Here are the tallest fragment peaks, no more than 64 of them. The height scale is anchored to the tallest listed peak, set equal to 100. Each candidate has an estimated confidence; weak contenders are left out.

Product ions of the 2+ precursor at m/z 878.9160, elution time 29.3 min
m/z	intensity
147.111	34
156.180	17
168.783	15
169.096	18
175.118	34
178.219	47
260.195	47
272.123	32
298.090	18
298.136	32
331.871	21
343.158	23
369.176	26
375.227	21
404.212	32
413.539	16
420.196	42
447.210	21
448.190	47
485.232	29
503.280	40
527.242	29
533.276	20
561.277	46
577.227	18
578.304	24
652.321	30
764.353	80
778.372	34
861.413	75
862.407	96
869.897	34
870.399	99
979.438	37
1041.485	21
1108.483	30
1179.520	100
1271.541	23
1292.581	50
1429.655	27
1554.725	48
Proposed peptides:
1) QAQHLAETGSNMNDLK (confidence 90%)
Modified residues: none
Calculated monoisotopic mass: 1755.8210 Da
Share of listed intensity explained: 55%
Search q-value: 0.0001
Observed mass: 1755.817 Da
Order not fixed by the main ion series: Q1-Q3, T8-N13
Ions assigned: 147.11 = y1+ | 260.20 = y2+ | 343.16 = int NDL | 375.23 = y3+ | 447.21 = b4-H2O+ | 448.19 = b4-NH3+ | 561.28 = b5-NH3+ | 578.30 = b5+ | 778.37 = b7+ | 861.41 = b8-H2O+ | 862.41 = b8-NH3+ | 869.90 = prec-H2O++ | 870.40 = prec-NH3++ | 979.44 = y9+ | 1108.48 = y10+ | 1179.52 = y11+ | 1292.58 = y12+ | 1429.66 = y13+

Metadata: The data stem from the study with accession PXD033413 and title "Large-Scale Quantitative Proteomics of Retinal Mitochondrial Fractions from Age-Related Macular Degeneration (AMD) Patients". Origin (species): Homo sapiens. The sample: material: retinal pigment epithelium, organelle-enriched fraction; clinical group: early AMD (Minnesota Grading System stage 2). The protease used was trypsin. The mass spectrometer used for acquisition was Orbitrap Fusion Lumos.